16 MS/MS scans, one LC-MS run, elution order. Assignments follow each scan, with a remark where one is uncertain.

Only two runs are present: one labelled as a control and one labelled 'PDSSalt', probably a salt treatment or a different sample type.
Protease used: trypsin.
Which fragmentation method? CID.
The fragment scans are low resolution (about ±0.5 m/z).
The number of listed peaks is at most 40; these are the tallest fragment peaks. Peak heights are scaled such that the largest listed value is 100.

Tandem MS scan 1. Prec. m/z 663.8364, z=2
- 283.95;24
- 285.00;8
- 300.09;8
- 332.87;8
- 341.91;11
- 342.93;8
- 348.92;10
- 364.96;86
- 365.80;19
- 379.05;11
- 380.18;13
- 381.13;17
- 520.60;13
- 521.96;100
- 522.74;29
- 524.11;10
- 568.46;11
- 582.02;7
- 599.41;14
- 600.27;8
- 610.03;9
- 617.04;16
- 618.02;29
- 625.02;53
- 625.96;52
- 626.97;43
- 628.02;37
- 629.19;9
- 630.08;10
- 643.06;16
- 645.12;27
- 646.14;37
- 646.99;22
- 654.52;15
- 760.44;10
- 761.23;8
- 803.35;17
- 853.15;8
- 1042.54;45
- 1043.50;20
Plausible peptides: none found

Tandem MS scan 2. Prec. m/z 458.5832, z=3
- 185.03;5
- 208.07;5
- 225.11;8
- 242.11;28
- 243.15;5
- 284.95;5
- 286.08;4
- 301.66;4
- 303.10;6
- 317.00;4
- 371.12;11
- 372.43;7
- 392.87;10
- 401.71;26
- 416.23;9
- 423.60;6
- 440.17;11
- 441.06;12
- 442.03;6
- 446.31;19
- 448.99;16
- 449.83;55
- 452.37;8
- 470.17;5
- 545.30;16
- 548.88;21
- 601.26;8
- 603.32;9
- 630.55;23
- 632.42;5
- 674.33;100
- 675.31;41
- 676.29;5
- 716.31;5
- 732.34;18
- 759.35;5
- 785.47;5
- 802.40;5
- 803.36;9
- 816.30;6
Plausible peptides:
1. IYAHSSIGQLQR at M+1 99%
Elemental formula: C60H97N19O18
Fragment assignments:
- 185.03;5 = ?
- 208.07;5 = ?
- 225.11;8 = ?
- 242.11;28 = ?
- 243.15;5 = ?
- 284.95;5 = ?
- 286.08;4 = ?
- 301.66;4 = ?
- 303.10;6 = y2+
- 317.00;4 = ?
- 371.12;11 = ?
- 372.43;7 = ?
- 392.87;10 = ?
- 401.71;26 = y7++
- 416.23;9 = y3+
- 423.60;6 = ?
- 440.17;11 = ?
- 441.06;12 = ?
- 442.03;6 = ?
- 446.31;19 = ?
- 448.99;16 = ?
- 449.83;55 = ?
- 452.37;8 = p-H2O+++
- 470.17;5 = ?
- 545.30;16 = ?
- 548.88;21 = y10++
- 601.26;8 = y5+
- 603.32;9 = ?
- 630.55;23 = y11++
- 632.42;5 = ?
- 674.33;100 = ?
- 675.31;41 = ?
- 676.29;5 = ?
- 716.31;5 = ?
- 732.34;18 = ?
- 759.35;5 = ?
- 785.47;5 = ?
- 802.40;5 = ?
- 803.36;9 = ?
- 816.30;6 = ?

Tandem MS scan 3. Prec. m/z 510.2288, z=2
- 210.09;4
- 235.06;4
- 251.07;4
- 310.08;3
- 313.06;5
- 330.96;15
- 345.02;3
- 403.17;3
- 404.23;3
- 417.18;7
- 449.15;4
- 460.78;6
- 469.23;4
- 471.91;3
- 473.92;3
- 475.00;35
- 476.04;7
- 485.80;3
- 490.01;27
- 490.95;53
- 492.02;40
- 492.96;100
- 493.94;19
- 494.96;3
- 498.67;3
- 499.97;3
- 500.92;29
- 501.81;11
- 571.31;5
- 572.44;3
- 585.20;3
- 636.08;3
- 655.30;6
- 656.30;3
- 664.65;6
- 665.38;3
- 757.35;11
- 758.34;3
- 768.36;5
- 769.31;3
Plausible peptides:
1. YSLYSDDR at M+1 45%
2. anything else 55%
Fragment assignments:
- 210.09;4 = ?
- 235.06;4 = ?
- 251.07;4 = b2+
- 310.08;3 = ?
- 313.06;5 = ?
- 330.96;15 = ?
- 345.02;3 = ?
- 403.17;3 = ?
- 404.23;3 = ?
- 417.18;7 = ?
- 449.15;4 = ?
- 460.78;6 = ?
- 469.23;4 = ?
- 471.91;3 = ?
- 473.92;3 = ?
- 475.00;35 = ?
- 476.04;7 = ?
- 485.80;3 = ?
- 490.01;27 = ?
- 490.95;53 = ?
- 492.02;40 = ?
- 492.96;100 = ?
- 493.94;19 = ?
- 494.96;3 = ?
- 498.67;3 = ?
- 499.97;3 = ?
- 500.92;29 = p-H2O++
- 501.81;11 = ?
- 571.31;5 = ?
- 572.44;3 = ?
- 585.20;3 = ?
- 636.08;3 = ?
- 655.30;6 = y5+
- 656.30;3 = y5+ isotope
- 664.65;6 = ?
- 665.38;3 = ?
- 757.35;11 = ?
- 758.34;3 = ?
- 768.36;5 = y6+
- 769.31;3 = ?

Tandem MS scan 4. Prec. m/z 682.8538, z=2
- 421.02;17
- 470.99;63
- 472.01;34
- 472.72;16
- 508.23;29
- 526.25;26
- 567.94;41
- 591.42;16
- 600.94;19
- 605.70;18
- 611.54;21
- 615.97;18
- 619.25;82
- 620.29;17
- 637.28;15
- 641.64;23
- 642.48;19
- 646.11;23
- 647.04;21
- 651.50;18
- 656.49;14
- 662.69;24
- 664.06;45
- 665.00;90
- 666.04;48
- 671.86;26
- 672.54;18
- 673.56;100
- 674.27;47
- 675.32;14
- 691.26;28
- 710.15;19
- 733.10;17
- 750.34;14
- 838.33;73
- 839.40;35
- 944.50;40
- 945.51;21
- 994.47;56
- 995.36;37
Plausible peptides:
1. AAGGLGVFANTETR at M+1 90%
Elemental formula: C58H94N18O20
Fragment assignments:
- 421.02;17 = ?
- 470.99;63 = ?
- 472.01;34 = ?
- 472.72;16 = ?
- 508.23;29 = b7-H2O+
- 526.25;26 = b7+
- 567.94;41 = ?
- 591.42;16 = ?
- 600.94;19 = ?
- 605.70;18 = ?
- 611.54;21 = y12++
- 615.97;18 = ?
- 619.25;82 = ?
- 620.29;17 = y5+
- 637.28;15 = ?
- 641.64;23 = ?
- 642.48;19 = ?
- 646.11;23 = ?
- 647.04;21 = ?
- 651.50;18 = ?
- 656.49;14 = ?
- 662.69;24 = ?
- 664.06;45 = ?
- 665.00;90 = ?
- 666.04;48 = ?
- 671.86;26 = ?
- 672.54;18 = ?
- 673.56;100 = p-H2O++
- 674.27;47 = ?
- 675.32;14 = ?
- 691.26;28 = y6+
- 710.15;19 = ?
- 733.10;17 = ?
- 750.34;14 = ?
- 838.33;73 = y7+
- 839.40;35 = y7+ isotope
- 944.50;40 = ?
- 945.51;21 = ?
- 994.47;56 = y9+
- 995.36;37 = y9+ isotope

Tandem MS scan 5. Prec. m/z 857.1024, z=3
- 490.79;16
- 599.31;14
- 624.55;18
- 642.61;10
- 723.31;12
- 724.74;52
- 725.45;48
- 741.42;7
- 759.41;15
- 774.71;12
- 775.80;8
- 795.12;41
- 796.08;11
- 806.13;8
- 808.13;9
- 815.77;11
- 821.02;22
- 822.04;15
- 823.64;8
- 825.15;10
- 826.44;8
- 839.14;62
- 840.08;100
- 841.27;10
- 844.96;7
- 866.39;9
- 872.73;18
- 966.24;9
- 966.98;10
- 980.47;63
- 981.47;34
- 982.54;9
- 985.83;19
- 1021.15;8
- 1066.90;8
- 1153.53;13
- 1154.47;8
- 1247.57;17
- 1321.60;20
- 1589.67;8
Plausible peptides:
1. VEVEAAPEPEAAQPAVPAAEPEAPAK at M+1 90%
Elemental formula: C113H178N28O40
Fragment assignments:
- 490.79;16 = y10++
- 599.31;14 = b6+
- 624.55;18 = y13++
- 642.61;10 = ?
- 723.31;12 = y7-H2O+
- 724.74;52 = ?
- 725.45;48 = ?
- 741.42;7 = y7+
- 759.41;15 = y16++
- 774.71;12 = ?
- 775.80;8 = ?
- 795.12;41 = b16++
- 796.08;11 = ?
- 806.13;8 = ?
- 808.13;9 = ?
- 815.77;11 = ?
- 821.02;22 = ?
- 822.04;15 = ?
- 823.64;8 = ?
- 825.15;10 = b8+
- 826.44;8 = ?
- 839.14;62 = ?
- 840.08;100 = ?
- 841.27;10 = ?
- 844.96;7 = ?
- 866.39;9 = y9-NH3+
- 872.73;18 = y18++
- 966.24;9 = ?
- 966.98;10 = ?
- 980.47;63 = y10+
- 981.47;34 = y10+ isotope
- 982.54;9 = ?
- 985.83;19 = y20++
- 1021.15;8 = y21++
- 1066.90;8 = ?
- 1153.53;13 = ?
- 1154.47;8 = ?
- 1247.57;17 = y13+
- 1321.60;20 = b13+
- 1589.67;8 = ?

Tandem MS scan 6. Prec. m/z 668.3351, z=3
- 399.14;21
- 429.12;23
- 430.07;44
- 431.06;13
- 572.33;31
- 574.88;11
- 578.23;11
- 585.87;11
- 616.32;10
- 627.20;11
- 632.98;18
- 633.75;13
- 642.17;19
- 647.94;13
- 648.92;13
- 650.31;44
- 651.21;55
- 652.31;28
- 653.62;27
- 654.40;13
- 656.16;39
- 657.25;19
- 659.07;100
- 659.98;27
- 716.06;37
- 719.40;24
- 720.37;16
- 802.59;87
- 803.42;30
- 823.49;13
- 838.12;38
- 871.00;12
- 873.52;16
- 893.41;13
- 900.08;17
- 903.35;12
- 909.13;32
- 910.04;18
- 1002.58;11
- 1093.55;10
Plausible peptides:
1. GQAAAPSIEDQSQFPTLGGK at M+1 90%
Elemental formula: C86H136N24O31
Fragment assignments:
- 399.14;21 = b5+
- 429.12;23 = ?
- 430.07;44 = ?
- 431.06;13 = ?
- 572.33;31 = y6+
- 574.88;11 = ?
- 578.23;11 = b12++
- 585.87;11 = ?
- 616.32;10 = ?
- 627.20;11 = ?
- 632.98;18 = ?
- 633.75;13 = ?
- 642.17;19 = b13++
- 647.94;13 = ?
- 648.92;13 = ?
- 650.31;44 = ?
- 651.21;55 = ?
- 652.31;28 = ?
- 653.62;27 = ?
- 654.40;13 = ?
- 656.16;39 = ?
- 657.25;19 = ?
- 659.07;100 = ?
- 659.98;27 = ?
- 716.06;37 = b14++
- 719.40;24 = y7+
- 720.37;16 = ?
- 802.59;87 = y15++
- 803.42;30 = ?
- 823.49;13 = ?
- 838.12;38 = y16++
- 871.00;12 = ?
- 873.52;16 = y17++
- 893.41;13 = ?
- 900.08;17 = b18++ or y18-H2O++
- 903.35;12 = ?
- 909.13;32 = y18++
- 910.04;18 = ?
- 1002.58;11 = ?
- 1093.55;10 = ?

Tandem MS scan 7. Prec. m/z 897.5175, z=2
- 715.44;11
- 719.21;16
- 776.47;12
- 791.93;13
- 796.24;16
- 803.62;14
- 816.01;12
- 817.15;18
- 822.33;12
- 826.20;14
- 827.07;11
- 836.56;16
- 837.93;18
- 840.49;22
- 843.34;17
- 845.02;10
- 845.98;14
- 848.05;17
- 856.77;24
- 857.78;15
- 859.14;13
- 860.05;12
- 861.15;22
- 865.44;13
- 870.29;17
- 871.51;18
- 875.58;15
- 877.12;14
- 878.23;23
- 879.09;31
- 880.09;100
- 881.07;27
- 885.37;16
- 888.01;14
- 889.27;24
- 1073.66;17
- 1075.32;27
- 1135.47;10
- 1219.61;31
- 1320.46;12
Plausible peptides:
1. IPVVNEQQQVIGIVTR at M+1 65%
2. anything else 35%
Fragment assignments:
- 715.44;11 = ?
- 719.21;16 = ?
- 776.47;12 = ?
- 791.93;13 = y14++
- 796.24;16 = ?
- 803.62;14 = ?
- 816.01;12 = ?
- 817.15;18 = ?
- 822.33;12 = ?
- 826.20;14 = ?
- 827.07;11 = ?
- 836.56;16 = ?
- 837.93;18 = ?
- 840.49;22 = y15++
- 843.34;17 = ?
- 845.02;10 = ?
- 845.98;14 = ?
- 848.05;17 = ?
- 856.77;24 = ?
- 857.78;15 = ?
- 859.14;13 = ?
- 860.05;12 = ?
- 861.15;22 = ?
- 865.44;13 = ?
- 870.29;17 = ?
- 871.51;18 = ?
- 875.58;15 = ?
- 877.12;14 = ?
- 878.23;23 = ?
- 879.09;31 = ?
- 880.09;100 = ?
- 881.07;27 = ?
- 885.37;16 = y8+
- 888.01;14 = p-H2O++
- 889.27;24 = ?
- 1073.66;17 = ?
- 1075.32;27 = ?
- 1135.47;10 = b10+
- 1219.61;31 = ?
- 1320.46;12 = ?

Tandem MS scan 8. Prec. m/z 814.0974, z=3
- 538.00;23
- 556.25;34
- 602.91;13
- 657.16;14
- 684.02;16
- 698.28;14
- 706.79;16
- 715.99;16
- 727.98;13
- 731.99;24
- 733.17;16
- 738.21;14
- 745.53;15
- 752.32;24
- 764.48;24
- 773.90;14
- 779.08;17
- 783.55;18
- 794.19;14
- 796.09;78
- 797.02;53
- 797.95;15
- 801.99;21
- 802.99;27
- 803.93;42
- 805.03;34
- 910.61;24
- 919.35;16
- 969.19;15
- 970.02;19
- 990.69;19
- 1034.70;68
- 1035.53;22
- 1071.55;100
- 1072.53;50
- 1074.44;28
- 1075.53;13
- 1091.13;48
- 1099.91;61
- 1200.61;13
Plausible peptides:
1. LQNFVIGEHILTPSSETESPIK at M+1 50%
2. anything else 50%
Fragment assignments:
- 538.00;23 = y10++
- 556.25;34 = ?
- 602.91;13 = ?
- 657.16;14 = ?
- 684.02;16 = ?
- 698.28;14 = ?
- 706.79;16 = ?
- 715.99;16 = ?
- 727.98;13 = ?
- 731.99;24 = b13++
- 733.17;16 = ?
- 738.21;14 = ?
- 745.53;15 = ?
- 752.32;24 = ?
- 764.48;24 = ?
- 773.90;14 = ?
- 779.08;17 = ?
- 783.55;18 = ?
- 794.19;14 = ?
- 796.09;78 = ?
- 797.02;53 = ?
- 797.95;15 = ?
- 801.99;21 = ?
- 802.99;27 = ?
- 803.93;42 = ?
- 805.03;34 = ?
- 910.61;24 = ?
- 919.35;16 = y17++
- 969.19;15 = y18++
- 970.02;19 = ?
- 990.69;19 = ?
- 1034.70;68 = ?
- 1035.53;22 = ?
- 1071.55;100 = ?
- 1072.53;50 = ?
- 1074.44;28 = y10+
- 1075.53;13 = y10+ isotope
- 1091.13;48 = ?
- 1099.91;61 = y20++
- 1200.61;13 = ?

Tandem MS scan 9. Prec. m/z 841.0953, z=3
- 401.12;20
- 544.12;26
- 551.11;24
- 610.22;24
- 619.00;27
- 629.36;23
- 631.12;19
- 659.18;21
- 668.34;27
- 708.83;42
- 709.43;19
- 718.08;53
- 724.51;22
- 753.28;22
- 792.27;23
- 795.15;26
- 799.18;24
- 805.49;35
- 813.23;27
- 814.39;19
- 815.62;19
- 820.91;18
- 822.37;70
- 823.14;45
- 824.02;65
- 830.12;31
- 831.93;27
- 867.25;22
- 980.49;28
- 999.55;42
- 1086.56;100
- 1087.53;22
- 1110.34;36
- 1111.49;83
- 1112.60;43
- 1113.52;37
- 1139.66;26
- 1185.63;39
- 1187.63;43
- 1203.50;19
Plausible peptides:
1. GEEAHQLGLVDSVVSPNDLVNTAR at M+1 90%
Elemental formula: C106H174N32O39
Fragment assignments:
- 401.12;20 = ?
- 544.12;26 = y10++
- 551.11;24 = ?
- 610.22;24 = ?
- 619.00;27 = b12++
- 629.36;23 = ?
- 631.12;19 = ?
- 659.18;21 = ?
- 668.34;27 = b13++
- 708.83;42 = b14-H2O++
- 709.43;19 = ?
- 718.08;53 = b14++
- 724.51;22 = ?
- 753.28;22 = ?
- 792.27;23 = ?
- 795.15;26 = ?
- 799.18;24 = ?
- 805.49;35 = ?
- 813.23;27 = ?
- 814.39;19 = ?
- 815.62;19 = ?
- 820.91;18 = ?
- 822.37;70 = b8+
- 823.14;45 = ?
- 824.02;65 = ?
- 830.12;31 = ?
- 831.93;27 = ?
- 867.25;22 = b17++
- 980.49;28 = ?
- 999.55;42 = y9+
- 1086.56;100 = y10+
- 1087.53;22 = ?
- 1110.34;36 = ?
- 1111.49;83 = ?
- 1112.60;43 = ?
- 1113.52;37 = ?
- 1139.66;26 = ?
- 1185.63;39 = y11+
- 1187.63;43 = ?
- 1203.50;19 = ?

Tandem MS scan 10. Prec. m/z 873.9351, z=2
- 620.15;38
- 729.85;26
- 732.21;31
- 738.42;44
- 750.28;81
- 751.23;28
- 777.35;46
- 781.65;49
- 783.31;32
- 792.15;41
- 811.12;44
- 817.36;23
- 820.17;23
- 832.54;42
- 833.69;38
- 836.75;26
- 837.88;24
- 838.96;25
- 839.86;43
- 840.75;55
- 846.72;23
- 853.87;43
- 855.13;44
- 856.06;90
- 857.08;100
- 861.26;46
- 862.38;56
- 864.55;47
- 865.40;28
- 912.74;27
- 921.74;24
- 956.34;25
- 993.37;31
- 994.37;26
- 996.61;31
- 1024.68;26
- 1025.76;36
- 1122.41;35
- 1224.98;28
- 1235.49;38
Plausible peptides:
1. ALVNLLEDQPTEEM[+15.9949]K at M+1 99%
Elemental formula: C74H124N18O28S
Fragment assignments:
- 620.15;38 = ?
- 729.85;26 = ?
- 732.21;31 = ?
- 738.42;44 = ?
- 750.28;81 = y6+
- 751.23;28 = y6+ isotope
- 777.35;46 = ?
- 781.65;49 = ?
- 783.31;32 = ?
- 792.15;41 = ?
- 811.12;44 = ?
- 817.36;23 = ?
- 820.17;23 = ?
- 832.54;42 = ?
- 833.69;38 = ?
- 836.75;26 = ?
- 837.88;24 = ?
- 838.96;25 = ?
- 839.86;43 = ?
- 840.75;55 = ?
- 846.72;23 = ?
- 853.87;43 = ?
- 855.13;44 = ?
- 856.06;90 = ?
- 857.08;100 = ?
- 861.26;46 = ?
- 862.38;56 = ?
- 864.55;47 = p-H2O++
- 865.40;28 = ?
- 912.74;27 = ?
- 921.74;24 = ?
- 956.34;25 = ?
- 993.37;31 = y8+
- 994.37;26 = ?
- 996.61;31 = b9+
- 1024.68;26 = ?
- 1025.76;36 = ?
- 1122.41;35 = y9+
- 1224.98;28 = ?
- 1235.49;38 = y10+

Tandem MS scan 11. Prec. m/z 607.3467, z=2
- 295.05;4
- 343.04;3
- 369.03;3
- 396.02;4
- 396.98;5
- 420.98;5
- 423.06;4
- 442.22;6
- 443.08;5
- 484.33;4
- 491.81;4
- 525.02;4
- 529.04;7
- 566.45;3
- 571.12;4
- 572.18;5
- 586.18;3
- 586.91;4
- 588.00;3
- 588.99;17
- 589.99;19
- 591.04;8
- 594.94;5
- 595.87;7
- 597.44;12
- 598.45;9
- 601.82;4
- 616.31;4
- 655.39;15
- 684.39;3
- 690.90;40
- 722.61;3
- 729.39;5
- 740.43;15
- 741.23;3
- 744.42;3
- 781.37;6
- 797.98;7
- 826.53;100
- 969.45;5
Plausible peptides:
1. GVLDVISGDLPK at M+1 75%
2. anything else 25%
Fragment assignments:
- 295.05;4 = ?
- 343.04;3 = ?
- 369.03;3 = ?
- 396.02;4 = ?
- 396.98;5 = ?
- 420.98;5 = ?
- 423.06;4 = ?
- 442.22;6 = ?
- 443.08;5 = ?
- 484.33;4 = b5+
- 491.81;4 = ?
- 525.02;4 = ?
- 529.04;7 = ?
- 566.45;3 = ?
- 571.12;4 = ?
- 572.18;5 = ?
- 586.18;3 = ?
- 586.91;4 = ?
- 588.00;3 = ?
- 588.99;17 = ?
- 589.99;19 = ?
- 591.04;8 = ?
- 594.94;5 = ?
- 595.87;7 = ?
- 597.44;12 = b6+
- 598.45;9 = ?
- 601.82;4 = ?
- 616.31;4 = y6+
- 655.39;15 = ?
- 684.39;3 = b7+
- 690.90;40 = ?
- 722.61;3 = ?
- 729.39;5 = y7+
- 740.43;15 = ?
- 741.23;3 = ?
- 744.42;3 = ?
- 781.37;6 = ?
- 797.98;7 = ?
- 826.53;100 = ?
- 969.45;5 = b10+

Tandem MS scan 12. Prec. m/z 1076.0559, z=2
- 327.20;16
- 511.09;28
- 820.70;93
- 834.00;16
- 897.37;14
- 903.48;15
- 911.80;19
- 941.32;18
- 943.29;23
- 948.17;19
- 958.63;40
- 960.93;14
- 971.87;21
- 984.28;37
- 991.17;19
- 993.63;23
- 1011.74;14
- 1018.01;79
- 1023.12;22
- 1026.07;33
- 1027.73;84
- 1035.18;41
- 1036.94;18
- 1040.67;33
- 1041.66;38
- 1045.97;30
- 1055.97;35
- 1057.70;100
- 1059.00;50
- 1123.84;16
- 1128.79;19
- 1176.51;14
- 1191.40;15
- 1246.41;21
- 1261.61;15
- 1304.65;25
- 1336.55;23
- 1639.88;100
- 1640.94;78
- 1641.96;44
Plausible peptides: not identified

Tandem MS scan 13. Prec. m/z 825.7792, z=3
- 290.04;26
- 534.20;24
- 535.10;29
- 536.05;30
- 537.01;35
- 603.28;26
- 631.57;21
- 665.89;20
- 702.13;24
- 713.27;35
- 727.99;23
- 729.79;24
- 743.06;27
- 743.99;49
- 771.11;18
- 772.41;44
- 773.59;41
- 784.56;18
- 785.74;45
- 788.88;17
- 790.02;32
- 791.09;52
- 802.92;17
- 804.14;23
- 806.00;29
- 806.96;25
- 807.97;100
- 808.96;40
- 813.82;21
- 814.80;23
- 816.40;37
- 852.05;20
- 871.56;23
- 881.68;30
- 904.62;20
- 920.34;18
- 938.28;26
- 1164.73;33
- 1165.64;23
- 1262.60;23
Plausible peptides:
1. RPQYAGVVNDIPFLMGNAASLLK at M+1 90%
Elemental formula: C112H180N30O31S
Fragment assignments:
- 290.04;26 = ?
- 534.20;24 = ?
- 535.10;29 = ?
- 536.05;30 = ?
- 537.01;35 = ?
- 603.28;26 = ?
- 631.57;21 = y12++
- 665.89;20 = ?
- 702.13;24 = ?
- 713.27;35 = ?
- 727.99;23 = ?
- 729.79;24 = b13++
- 743.06;27 = ?
- 743.99;49 = ?
- 771.11;18 = ?
- 772.41;44 = b7+
- 773.59;41 = ?
- 784.56;18 = ?
- 785.74;45 = b14++
- 788.88;17 = ?
- 790.02;32 = ?
- 791.09;52 = ?
- 802.92;17 = y15++
- 804.14;23 = ?
- 806.00;29 = ?
- 806.96;25 = ?
- 807.97;100 = ?
- 808.96;40 = ?
- 813.82;21 = ?
- 814.80;23 = ?
- 816.40;37 = ?
- 852.05;20 = ?
- 871.56;23 = b8+
- 881.68;30 = ?
- 904.62;20 = y9+
- 920.34;18 = ?
- 938.28;26 = ?
- 1164.73;33 = y11+ or b22++
- 1165.64;23 = ?
- 1262.60;23 = ?

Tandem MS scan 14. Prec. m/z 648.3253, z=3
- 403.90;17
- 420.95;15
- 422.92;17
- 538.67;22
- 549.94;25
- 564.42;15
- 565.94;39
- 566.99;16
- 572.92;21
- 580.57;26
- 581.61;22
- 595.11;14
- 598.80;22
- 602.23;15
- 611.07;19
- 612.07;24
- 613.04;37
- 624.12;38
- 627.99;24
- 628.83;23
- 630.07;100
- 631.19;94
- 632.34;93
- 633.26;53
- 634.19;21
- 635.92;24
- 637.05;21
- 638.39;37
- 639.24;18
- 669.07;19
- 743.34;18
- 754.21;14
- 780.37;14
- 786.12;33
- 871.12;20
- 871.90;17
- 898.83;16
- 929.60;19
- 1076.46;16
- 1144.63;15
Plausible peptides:
1. SPLPSLGYIFSFGEDNAK at M+1 60%
2. anything else 40%
Fragment assignments:
- 403.90;17 = ?
- 420.95;15 = ?
- 422.92;17 = ?
- 538.67;22 = b10++
- 549.94;25 = ?
- 564.42;15 = y10++
- 565.94;39 = ?
- 566.99;16 = ?
- 572.92;21 = b11-H2O++
- 580.57;26 = ?
- 581.61;22 = ?
- 595.11;14 = ?
- 598.80;22 = ?
- 602.23;15 = ?
- 611.07;19 = ?
- 612.07;24 = ?
- 613.04;37 = ?
- 624.12;38 = ?
- 627.99;24 = ?
- 628.83;23 = ?
- 630.07;100 = ?
- 631.19;94 = ?
- 632.34;93 = ?
- 633.26;53 = ?
- 634.19;21 = ?
- 635.92;24 = ?
- 637.05;21 = ?
- 638.39;37 = ?
- 639.24;18 = ?
- 669.07;19 = ?
- 743.34;18 = ?
- 754.21;14 = ?
- 780.37;14 = y7+
- 786.12;33 = ?
- 871.12;20 = ?
- 871.90;17 = ?
- 898.83;16 = b17++
- 929.60;19 = ?
- 1076.46;16 = ?
- 1144.63;15 = b11-H2O+

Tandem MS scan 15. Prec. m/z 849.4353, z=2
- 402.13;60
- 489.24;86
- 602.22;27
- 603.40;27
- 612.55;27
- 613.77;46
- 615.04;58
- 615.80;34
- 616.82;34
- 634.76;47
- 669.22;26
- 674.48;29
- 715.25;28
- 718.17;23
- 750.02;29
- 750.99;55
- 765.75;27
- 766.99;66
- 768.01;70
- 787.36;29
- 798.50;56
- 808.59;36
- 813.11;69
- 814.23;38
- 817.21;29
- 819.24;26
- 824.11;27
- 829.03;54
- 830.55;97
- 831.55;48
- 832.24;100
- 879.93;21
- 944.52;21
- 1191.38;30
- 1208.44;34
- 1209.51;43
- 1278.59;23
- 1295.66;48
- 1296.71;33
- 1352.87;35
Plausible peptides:
1. DMVNFFDLLLSPASK at M+1 75%
2. anything else 25%
Fragment assignments:
- 402.13;60 = y4+
- 489.24;86 = y5+
- 602.22;27 = y6+
- 603.40;27 = ?
- 612.55;27 = ?
- 613.77;46 = ?
- 615.04;58 = ?
- 615.80;34 = ?
- 616.82;34 = ?
- 634.76;47 = ?
- 669.22;26 = ?
- 674.48;29 = ?
- 715.25;28 = y7+
- 718.17;23 = ?
- 750.02;29 = ?
- 750.99;55 = ?
- 765.75;27 = ?
- 766.99;66 = ?
- 768.01;70 = ?
- 787.36;29 = ?
- 798.50;56 = ?
- 808.59;36 = ?
- 813.11;69 = ?
- 814.23;38 = ?
- 817.21;29 = ?
- 819.24;26 = ?
- 824.11;27 = ?
- 829.03;54 = ?
- 830.55;97 = ?
- 831.55;48 = ?
- 832.24;100 = ?
- 879.93;21 = ?
- 944.52;21 = ?
- 1191.38;30 = ?
- 1208.44;34 = b10+
- 1209.51;43 = ?
- 1278.59;23 = b11-NH3+
- 1295.66;48 = b11+
- 1296.71;33 = b11+ isotope
- 1352.87;35 = ?

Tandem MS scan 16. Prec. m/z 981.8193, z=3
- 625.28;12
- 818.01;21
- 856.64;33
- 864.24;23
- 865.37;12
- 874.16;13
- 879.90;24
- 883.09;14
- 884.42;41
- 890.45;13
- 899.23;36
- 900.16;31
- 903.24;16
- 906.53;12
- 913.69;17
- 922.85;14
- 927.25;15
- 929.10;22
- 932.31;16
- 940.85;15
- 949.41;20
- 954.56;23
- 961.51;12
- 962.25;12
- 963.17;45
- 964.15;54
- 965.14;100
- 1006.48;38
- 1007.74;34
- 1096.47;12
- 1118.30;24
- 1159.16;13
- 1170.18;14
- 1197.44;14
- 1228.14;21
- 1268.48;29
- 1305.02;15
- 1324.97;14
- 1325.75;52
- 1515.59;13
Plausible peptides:
1. LDNFDGPAVGEVAVEAQLYEEAFAIFK at M+1 60%
2. anything else 40%
Fragment assignments:
- 625.28;12 = y5+
- 818.01;21 = ?
- 856.64;33 = ?
- 864.24;23 = ?
- 865.37;12 = ?
- 874.16;13 = ?
- 879.90;24 = ?
- 883.09;14 = ?
- 884.42;41 = ?
- 890.45;13 = ?
- 899.23;36 = ?
- 900.16;31 = ?
- 903.24;16 = ?
- 906.53;12 = ?
- 913.69;17 = b18++
- 922.85;14 = ?
- 927.25;15 = ?
- 929.10;22 = ?
- 932.31;16 = ?
- 940.85;15 = ?
- 949.41;20 = ?
- 954.56;23 = y8+
- 961.51;12 = ?
- 962.25;12 = ?
- 963.17;45 = ?
- 964.15;54 = ?
- 965.14;100 = ?
- 1006.48;38 = ?
- 1007.74;34 = y18++
- 1096.47;12 = ?
- 1118.30;24 = ?
- 1159.16;13 = ?
- 1170.18;14 = ?
- 1197.44;14 = ?
- 1228.14;21 = ?
- 1268.48;29 = ?
- 1305.02;15 = ?
- 1324.97;14 = b25++
- 1325.75;52 = ?
- 1515.59;13 = ?